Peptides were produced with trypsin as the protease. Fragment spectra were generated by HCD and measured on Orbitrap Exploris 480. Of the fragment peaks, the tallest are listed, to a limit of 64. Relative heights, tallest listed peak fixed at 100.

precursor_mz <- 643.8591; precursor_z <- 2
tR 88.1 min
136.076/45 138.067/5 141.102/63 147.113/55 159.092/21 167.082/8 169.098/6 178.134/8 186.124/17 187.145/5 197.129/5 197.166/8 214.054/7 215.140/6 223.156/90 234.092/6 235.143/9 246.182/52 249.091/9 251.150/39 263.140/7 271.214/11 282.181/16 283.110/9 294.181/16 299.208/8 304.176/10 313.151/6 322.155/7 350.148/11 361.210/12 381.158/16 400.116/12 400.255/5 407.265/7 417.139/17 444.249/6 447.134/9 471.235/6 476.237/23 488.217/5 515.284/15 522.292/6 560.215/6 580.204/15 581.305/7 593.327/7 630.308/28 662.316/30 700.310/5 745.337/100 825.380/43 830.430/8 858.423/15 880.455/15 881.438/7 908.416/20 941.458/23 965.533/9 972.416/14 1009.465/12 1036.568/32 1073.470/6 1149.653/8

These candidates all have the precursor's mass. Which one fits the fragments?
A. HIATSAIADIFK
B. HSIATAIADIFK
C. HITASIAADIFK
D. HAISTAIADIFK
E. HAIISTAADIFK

Candidate A. Matched fragment ions of the b and y series: 11 for A, 8 for B, 9 for C, 9 for D and 8 for E.

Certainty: almost certain, 99%
Ion assignments:
147.113	y1 +K
294.181	y2 +F
407.265	y3 +I
522.292	y4 +D
593.327	y5 +A
965.533	y9
1036.568	y10 +A
1149.653	y11 +I
251.150	b2 +HI
581.305	b6
880.455	b9 +IAD
304.176	b3-H2O
223.156	a2